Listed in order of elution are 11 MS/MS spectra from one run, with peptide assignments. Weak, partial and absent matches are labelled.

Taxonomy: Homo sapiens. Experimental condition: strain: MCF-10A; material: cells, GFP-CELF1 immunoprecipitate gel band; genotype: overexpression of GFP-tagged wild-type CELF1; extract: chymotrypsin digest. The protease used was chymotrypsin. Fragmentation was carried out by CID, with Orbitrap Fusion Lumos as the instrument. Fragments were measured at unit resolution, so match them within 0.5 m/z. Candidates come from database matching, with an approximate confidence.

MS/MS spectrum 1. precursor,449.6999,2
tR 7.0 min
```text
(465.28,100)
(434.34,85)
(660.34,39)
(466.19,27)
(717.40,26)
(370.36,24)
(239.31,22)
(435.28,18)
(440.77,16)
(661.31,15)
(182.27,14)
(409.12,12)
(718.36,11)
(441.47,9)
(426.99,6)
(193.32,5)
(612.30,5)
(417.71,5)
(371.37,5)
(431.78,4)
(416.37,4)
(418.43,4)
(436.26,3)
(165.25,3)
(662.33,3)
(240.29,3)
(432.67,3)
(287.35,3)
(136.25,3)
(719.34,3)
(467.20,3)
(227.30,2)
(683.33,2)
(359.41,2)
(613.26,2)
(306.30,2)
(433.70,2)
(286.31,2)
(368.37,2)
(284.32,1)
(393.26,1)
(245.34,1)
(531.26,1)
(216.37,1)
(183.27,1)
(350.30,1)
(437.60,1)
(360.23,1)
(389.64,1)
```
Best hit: KSAM[Oxidation]PEGY, high
Peak annotations: 465.28 [y4]; 434.34 [b4]; 660.34 [b6]; 466.19 [y4 M+1]; 717.40 [b7]; 239.31 [y2]; 435.28 [b4 M+1]; 440.77 [p-H2O 2+]; 661.31 [b6 M+1]; 182.27 [y1]; 718.36 [b7 M+1]; 612.30 [y5]; 416.37 [b4-H2O]; 287.35 [b3]; 136.25 [immonium Y]; 683.33 [y6]; 613.26 [y5 M+1]

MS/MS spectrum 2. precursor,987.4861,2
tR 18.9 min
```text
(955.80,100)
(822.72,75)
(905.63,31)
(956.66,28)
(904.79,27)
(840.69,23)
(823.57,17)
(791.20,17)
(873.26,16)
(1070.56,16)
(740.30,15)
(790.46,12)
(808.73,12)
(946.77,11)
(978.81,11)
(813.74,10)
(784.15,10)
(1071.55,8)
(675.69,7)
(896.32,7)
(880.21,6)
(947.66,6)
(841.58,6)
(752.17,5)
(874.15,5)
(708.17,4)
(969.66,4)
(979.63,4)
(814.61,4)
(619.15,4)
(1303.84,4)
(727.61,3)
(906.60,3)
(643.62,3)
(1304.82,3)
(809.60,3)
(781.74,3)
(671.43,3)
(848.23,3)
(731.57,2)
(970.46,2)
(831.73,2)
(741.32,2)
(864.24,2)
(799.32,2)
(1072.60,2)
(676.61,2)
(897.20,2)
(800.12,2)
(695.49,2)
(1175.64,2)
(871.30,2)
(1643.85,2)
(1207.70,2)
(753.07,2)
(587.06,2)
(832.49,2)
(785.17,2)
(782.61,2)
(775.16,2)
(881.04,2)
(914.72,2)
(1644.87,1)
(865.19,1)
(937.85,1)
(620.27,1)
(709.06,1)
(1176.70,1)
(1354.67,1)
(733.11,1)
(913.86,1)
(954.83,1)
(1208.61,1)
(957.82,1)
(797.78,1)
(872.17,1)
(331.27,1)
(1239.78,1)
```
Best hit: SKDPNEKRDHM[Oxidation]VLLEF, high
Peak annotations: 955.80 [b8]; 822.72 [y13 2+]; 956.66 [b8 M+1]; 904.79 [y7]; 840.69 [b14 2+]; 1070.56 [b9]; 978.81 [p-H2O 2+]; 813.74 [y13-H2O 2+]; 784.15 [b13 2+]; 1071.55 [b9 M+1]; 880.21 [y14 2+]; 708.17 [y11-H2O 2+]; 1303.84 [y10]; 727.61 [b12 2+]; 1304.82 [y10 M+1]; 781.74 [b7-H2O]; 671.43 [b6]

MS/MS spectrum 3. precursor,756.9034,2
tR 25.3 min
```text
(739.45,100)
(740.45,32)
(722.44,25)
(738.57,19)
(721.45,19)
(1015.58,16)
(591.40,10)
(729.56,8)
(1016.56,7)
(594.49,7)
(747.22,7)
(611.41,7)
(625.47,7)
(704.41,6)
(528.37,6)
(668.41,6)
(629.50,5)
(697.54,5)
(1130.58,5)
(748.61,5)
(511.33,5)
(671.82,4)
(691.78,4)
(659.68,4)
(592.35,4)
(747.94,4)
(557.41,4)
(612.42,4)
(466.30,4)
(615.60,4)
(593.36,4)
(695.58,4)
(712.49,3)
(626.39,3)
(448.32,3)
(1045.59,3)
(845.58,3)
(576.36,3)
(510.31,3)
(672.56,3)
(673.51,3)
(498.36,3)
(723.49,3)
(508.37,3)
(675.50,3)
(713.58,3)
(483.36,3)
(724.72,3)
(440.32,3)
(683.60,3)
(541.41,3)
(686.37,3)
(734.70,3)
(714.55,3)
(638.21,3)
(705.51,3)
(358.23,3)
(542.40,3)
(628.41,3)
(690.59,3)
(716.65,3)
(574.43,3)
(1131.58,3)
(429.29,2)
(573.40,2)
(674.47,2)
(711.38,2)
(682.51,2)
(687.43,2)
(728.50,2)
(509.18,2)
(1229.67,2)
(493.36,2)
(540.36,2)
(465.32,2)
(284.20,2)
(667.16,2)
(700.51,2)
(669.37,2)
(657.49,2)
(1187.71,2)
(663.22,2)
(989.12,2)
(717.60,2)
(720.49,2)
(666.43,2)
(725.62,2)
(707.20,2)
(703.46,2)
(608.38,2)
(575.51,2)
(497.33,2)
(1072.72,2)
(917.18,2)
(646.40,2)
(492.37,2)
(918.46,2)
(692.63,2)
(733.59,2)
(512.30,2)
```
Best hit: VAIVDPHIKVDSGY, fairly high
Peak annotations: 1015.58 [y9]; 1016.56 [y9 M+1]; 668.41 [y6]; 1130.58 [y10]; 845.58 [b8]; 498.36 [b5]; 1131.58 [y10 M+1]; 1229.67 [y11]; 540.36 [y5]; 284.20 [b3]; 669.37 [y6 M+1]; 1187.71 [b11]; 1072.72 [b10]

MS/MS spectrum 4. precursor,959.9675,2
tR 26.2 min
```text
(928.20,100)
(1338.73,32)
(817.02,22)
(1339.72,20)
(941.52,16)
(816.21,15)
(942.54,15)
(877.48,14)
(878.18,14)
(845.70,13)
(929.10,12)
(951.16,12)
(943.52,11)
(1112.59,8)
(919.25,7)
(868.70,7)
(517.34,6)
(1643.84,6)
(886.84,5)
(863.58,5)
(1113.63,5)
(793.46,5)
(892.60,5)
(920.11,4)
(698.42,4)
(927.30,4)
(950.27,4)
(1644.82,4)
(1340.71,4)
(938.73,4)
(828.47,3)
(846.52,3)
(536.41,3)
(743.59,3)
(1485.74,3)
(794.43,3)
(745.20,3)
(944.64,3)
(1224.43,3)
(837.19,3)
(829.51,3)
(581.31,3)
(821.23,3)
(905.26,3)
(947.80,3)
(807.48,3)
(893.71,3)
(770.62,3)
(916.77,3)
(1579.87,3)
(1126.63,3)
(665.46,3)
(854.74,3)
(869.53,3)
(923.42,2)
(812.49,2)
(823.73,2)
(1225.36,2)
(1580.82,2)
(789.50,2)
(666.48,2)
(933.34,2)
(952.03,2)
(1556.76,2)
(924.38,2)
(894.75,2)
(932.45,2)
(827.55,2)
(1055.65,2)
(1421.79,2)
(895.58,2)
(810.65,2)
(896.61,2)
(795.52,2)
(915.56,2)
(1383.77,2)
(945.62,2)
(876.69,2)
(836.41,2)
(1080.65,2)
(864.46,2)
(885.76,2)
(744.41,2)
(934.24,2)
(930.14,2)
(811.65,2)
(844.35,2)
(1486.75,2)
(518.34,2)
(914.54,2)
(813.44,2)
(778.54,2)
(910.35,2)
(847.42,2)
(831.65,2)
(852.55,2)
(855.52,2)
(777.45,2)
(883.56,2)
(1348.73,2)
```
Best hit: FKSAM[Oxidation]PEGYVQERTIF, high
Peak annotations: 1338.73 [y11]; 1339.72 [y11 M+1]; 877.48 [b15 2+ or y15-H2O 2+]; 951.16 [p-H2O 2+]; 1112.59 [y9]; 1643.84 [y14]; 1113.63 [y9 M+1]; 793.46 [y6]; 892.60 [y7]; 1644.82 [y14 M+1]; 536.41 [y4]; 1485.74 [y12]; 581.31 [b5]; 807.48 [b7]; 893.71 [y7 M+1]; 1126.63 [b10]; 665.46 [y5]; 789.50 [b7-H2O]; 1556.76 [y13]; 1055.65 [y8]; 1383.77 [b12]; 836.41 [a8]; 864.46 [b8]; 1486.75 [y12 M+1]

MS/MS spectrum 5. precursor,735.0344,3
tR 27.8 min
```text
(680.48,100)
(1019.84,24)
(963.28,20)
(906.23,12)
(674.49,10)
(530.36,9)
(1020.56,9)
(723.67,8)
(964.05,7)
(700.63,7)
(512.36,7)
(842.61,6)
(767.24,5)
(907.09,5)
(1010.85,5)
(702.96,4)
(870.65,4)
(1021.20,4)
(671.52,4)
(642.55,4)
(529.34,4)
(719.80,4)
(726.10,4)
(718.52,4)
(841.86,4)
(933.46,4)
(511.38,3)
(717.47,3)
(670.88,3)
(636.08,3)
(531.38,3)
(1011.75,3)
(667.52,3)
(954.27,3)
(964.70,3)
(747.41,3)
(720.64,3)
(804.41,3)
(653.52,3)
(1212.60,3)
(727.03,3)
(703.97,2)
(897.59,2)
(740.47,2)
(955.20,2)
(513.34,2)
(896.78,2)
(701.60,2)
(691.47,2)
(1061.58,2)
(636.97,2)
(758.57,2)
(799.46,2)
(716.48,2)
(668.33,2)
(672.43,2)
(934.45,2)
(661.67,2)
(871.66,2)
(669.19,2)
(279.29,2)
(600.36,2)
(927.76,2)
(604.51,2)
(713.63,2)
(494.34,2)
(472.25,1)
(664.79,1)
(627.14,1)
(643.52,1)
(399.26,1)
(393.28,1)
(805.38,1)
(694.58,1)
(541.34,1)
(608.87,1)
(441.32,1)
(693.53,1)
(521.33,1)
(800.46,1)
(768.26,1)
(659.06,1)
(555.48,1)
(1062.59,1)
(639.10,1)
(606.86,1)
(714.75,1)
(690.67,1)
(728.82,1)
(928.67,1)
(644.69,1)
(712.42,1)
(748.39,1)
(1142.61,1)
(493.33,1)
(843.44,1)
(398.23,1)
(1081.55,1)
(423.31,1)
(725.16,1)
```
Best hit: LTQQSIGAAGSQKEGPEGANLF, high
Peak annotations: 1019.84 [b21 2+]; 963.28 [b20 2+]; 906.23 [b19 2+]; 530.36 [a5]; 702.96 [y14 2+]; 671.52 [b6]; 841.86 [b17 2+]; 933.46 [y9]; 636.08 [b13 2+]; 667.52 [y13 2+]; 747.41 [y7]; 804.41 [y8]; 672.43 [b6 M+1]; 934.45 [y9 M+1]; 805.38 [y8 M+1]; 748.39 [y7 M+1]

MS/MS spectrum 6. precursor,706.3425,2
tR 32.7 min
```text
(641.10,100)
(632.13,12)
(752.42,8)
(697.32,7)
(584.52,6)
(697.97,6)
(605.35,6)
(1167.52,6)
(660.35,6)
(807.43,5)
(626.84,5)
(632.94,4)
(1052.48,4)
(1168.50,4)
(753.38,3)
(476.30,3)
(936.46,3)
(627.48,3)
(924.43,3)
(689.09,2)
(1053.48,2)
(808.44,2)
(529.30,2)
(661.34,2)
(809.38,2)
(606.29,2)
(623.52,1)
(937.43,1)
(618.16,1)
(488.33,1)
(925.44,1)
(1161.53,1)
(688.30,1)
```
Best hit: HLPQEFGDQDLL, low or HLPQEFGDQDIL, low
These differ only by I and L, which have the same mass.
Peak annotations for the first candidate: 641.10 [b11 2+]; 632.13 [b11-H2O 2+ or b11-NH3 2+]; 752.42 [b6]; 697.32 [p-H2O 2+]; 605.35 [b5]; 1167.52 [b10]; 660.35 [y6]; 807.43 [y7]; 1052.48 [b9]; 1168.50 [b10 M+1]; 753.38 [b6 M+1]; 476.30 [b4]; 936.46 [y8]; 924.43 [b8]; 1053.48 [b9 M+1]; 808.44 [y7 M+1]; 661.34 [y6 M+1]; 606.29 [b5 M+1]; 937.43 [y8 M+1]; 488.33 [y4]; 925.44 [b8 M+1]

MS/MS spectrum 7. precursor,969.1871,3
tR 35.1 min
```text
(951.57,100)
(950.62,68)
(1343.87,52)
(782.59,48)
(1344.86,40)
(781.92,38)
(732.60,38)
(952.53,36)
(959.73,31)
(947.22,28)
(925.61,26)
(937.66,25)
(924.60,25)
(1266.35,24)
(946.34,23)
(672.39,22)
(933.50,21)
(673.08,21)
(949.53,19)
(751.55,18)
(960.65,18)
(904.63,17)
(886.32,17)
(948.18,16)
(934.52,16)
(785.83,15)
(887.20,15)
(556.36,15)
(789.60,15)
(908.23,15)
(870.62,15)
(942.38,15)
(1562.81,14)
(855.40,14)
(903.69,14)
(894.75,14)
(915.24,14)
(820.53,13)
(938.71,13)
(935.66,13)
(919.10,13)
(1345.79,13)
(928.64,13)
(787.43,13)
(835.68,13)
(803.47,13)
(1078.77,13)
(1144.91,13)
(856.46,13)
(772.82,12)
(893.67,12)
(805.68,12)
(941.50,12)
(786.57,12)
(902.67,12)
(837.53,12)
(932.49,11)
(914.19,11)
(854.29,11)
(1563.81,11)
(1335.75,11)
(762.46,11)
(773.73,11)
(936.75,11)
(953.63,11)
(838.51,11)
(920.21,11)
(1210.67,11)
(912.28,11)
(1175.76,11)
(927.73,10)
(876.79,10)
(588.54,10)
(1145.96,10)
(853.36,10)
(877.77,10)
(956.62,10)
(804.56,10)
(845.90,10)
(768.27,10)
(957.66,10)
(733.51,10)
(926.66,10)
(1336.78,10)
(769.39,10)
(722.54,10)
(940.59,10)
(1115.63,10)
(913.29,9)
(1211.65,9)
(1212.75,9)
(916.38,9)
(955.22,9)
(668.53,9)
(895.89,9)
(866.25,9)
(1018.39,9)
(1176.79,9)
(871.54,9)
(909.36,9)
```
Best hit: AAVATAM[Oxidation]PAEHVAVQVPAPEPTPGPVRIL, fairly high
Peak annotations: 1343.87 [y13]; 1344.86 [y13 M+1]; 781.92 [b16 2+]; 732.60 [b15 2+]; 949.53 [y9]; 751.55 [y7]; 1562.81 [b16]; 1078.77 [y10]; 1563.81 [b16 M+1]; 1335.75 [b14]; 1175.76 [y11]; 1336.78 [b14 M+1]; 668.53 [b14 2+]; 866.25 [b18 2+]; 1176.79 [y11 M+1]

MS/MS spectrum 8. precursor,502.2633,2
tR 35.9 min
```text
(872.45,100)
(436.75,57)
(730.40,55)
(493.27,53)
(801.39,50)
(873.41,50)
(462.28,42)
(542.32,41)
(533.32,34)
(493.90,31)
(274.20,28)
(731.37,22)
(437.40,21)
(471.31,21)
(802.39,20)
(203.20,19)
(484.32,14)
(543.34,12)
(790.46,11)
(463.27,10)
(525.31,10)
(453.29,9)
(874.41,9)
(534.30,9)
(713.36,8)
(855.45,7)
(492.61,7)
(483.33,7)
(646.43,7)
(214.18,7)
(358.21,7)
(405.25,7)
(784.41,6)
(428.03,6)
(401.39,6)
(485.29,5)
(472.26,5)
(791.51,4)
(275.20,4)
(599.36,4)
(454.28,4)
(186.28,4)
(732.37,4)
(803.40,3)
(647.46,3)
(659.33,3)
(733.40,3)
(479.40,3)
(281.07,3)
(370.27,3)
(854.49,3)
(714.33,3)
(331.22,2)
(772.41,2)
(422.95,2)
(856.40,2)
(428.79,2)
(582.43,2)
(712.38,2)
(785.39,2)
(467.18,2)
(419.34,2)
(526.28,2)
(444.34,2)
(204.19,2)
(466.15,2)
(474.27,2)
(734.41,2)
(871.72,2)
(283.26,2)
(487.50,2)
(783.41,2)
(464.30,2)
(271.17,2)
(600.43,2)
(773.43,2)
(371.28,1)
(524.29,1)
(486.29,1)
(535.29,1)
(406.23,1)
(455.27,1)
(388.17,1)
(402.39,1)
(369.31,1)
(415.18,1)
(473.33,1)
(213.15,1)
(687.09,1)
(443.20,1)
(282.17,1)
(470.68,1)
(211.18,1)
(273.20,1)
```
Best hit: NVGSLAGMAAL, high
Peak annotations: 872.45 [b10]; 730.40 [b8]; 493.27 [p-H2O 2+]; 801.39 [b9]; 873.41 [b10 M+1]; 462.28 [y5]; 542.32 [b6]; 533.32 [y6]; 274.20 [y3]; 731.37 [b8 M+1]; 471.31 [b5]; 802.39 [b9 M+1]; 203.20 [y2]; 543.34 [b6 M+1]; 790.46 [y9]; 463.27 [y5 M+1]; 525.31 [b6-NH3]; 453.29 [b5-H2O]; 534.30 [y6 M+1]; 713.36 [b8-NH3]; 855.45 [b10-NH3]; 646.43 [y7]; 214.18 [b2]; 358.21 [b4]; 405.25 [y4]; 784.41 [b9-NH3]; 472.26 [b5 M+1]; 791.51 [y9 M+1]; 599.36 [b7]; 647.46 [y7 M+1]; 854.49 [b10-H2O]; 714.33 [b8-NH3 M+1]; 772.41 [y9-H2O]; 856.40 [b10-NH3 M+1]; 785.39 [b9-NH3 M+1]; 526.28 [b6-NH3 M+1]; 600.43 [b7 M+1]; 773.43 [y9-H2O M+1]; 406.23 [y4 M+1]

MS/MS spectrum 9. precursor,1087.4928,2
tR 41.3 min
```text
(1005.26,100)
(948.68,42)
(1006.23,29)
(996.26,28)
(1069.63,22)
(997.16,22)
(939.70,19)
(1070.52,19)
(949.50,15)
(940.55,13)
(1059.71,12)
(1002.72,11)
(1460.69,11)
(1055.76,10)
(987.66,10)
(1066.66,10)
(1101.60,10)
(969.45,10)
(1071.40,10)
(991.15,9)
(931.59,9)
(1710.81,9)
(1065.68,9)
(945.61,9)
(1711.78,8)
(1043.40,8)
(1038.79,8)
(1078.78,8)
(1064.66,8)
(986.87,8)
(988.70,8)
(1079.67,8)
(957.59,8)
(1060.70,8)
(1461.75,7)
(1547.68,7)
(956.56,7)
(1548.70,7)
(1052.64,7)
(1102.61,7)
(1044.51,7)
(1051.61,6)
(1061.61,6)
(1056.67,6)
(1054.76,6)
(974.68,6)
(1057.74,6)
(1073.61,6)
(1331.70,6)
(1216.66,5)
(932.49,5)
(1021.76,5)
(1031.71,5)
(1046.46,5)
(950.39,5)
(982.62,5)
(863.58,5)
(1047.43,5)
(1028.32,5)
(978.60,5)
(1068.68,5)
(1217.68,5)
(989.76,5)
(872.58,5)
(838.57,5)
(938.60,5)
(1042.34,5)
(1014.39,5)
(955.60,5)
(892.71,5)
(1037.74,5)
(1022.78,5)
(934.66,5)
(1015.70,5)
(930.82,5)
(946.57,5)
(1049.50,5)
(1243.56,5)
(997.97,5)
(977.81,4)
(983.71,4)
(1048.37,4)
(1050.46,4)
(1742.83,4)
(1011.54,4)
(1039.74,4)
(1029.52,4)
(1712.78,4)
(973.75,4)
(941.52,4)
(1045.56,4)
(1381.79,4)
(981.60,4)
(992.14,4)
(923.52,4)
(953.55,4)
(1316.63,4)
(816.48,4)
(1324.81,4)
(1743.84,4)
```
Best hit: AVNFPMRDGIDDESYGQIF, high
Peak annotations: 1005.26 [b18 2+]; 948.68 [b17 2+]; 1002.72 [y17 2+]; 1460.69 [b13]; 1101.60 [b10]; 931.59 [b8]; 1710.81 [b15]; 945.61 [y16 2+]; 1711.78 [b15 M+1]; 1461.75 [b13 M+1]; 1547.68 [b14]; 1548.70 [b14 M+1]; 1102.61 [b10 M+1]; 1331.70 [b12]; 1216.66 [b11]; 932.49 [b8 M+1]; 1217.68 [b11 M+1]; 1243.56 [y11]; 1742.83 [y15]; 816.48 [b7]; 1743.84 [y15 M+1]

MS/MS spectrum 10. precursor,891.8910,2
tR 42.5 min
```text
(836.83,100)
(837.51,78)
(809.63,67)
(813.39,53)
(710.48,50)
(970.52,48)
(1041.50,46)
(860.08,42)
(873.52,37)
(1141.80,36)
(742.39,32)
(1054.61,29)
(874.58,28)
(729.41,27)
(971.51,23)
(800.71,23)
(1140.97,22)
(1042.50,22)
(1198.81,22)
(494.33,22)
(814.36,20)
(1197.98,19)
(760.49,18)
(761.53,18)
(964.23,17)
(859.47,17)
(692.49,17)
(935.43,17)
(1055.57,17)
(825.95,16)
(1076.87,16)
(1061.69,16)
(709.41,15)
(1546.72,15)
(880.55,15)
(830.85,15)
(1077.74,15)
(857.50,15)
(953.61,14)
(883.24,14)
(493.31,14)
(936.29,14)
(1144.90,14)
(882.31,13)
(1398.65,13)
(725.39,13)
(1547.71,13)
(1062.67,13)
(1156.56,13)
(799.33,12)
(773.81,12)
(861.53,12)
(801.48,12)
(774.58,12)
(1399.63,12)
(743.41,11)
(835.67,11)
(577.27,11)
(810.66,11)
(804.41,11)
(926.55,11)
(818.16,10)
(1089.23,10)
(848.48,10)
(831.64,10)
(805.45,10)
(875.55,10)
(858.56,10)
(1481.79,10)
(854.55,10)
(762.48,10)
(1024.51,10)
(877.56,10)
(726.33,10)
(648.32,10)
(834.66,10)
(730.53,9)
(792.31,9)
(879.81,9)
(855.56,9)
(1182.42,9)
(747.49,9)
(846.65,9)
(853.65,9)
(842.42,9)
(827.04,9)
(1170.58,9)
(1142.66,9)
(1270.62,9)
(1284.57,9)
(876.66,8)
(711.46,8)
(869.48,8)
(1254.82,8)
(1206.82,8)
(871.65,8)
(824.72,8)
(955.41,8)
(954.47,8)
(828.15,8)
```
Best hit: GVDINNEDIADNFEAF, fairly high
Peak annotations: 813.39 [y7]; 970.52 [b9]; 1041.50 [y9]; 742.39 [y6 or b7]; 971.51 [b9 M+1]; 1042.50 [y9 M+1]; 814.36 [y7 M+1]; 1546.72 [b14]; 857.50 [b8]; 1398.65 [y12]; 725.39 [b7-NH3]; 1547.71 [b14 M+1]; 1156.56 [b11]; 926.55 [y8]; 858.56 [b8 M+1]; 1024.51 [b10-NH3 or y9-NH3]; 1170.58 [y10]; 1270.62 [b12]; 1284.57 [y11]

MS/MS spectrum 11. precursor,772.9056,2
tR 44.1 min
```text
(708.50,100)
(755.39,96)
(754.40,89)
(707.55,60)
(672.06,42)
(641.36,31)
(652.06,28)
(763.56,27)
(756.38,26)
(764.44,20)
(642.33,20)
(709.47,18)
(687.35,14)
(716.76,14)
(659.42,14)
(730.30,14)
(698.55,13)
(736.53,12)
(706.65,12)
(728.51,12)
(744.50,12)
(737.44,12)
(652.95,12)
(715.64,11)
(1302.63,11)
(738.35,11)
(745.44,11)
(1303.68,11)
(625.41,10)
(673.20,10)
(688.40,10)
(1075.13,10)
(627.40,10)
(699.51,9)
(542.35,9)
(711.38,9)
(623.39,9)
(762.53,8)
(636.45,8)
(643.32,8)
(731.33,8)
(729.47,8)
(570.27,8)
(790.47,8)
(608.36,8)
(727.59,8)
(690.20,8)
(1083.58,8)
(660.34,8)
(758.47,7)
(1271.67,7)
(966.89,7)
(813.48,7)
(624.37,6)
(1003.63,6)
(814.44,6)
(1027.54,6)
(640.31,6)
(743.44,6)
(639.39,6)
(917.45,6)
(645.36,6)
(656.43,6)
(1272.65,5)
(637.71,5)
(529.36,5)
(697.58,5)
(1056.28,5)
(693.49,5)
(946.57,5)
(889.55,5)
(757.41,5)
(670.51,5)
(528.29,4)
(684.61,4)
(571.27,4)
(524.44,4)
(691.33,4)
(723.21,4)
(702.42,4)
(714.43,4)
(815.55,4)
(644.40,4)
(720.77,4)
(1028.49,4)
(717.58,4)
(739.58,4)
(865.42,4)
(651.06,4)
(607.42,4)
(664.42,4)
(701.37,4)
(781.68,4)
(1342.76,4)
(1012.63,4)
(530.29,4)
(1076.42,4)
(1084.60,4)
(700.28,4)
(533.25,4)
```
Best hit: AGATAGLNVGSLAGMAAL, fairly high
Peak annotations: 755.39 [b9]; 756.38 [b9 M+1]; 542.35 [b7]; 790.47 [y9]; 1083.58 [b13]; 1271.67 [b15]; 1003.63 [y11]; 639.39 [b8-NH3]; 656.43 [b8]; 1272.65 [b15 M+1]; 889.55 [y10]; 1342.76 [b16]; 1012.63 [b12]; 1084.60 [b13 M+1]; 533.25 [y6]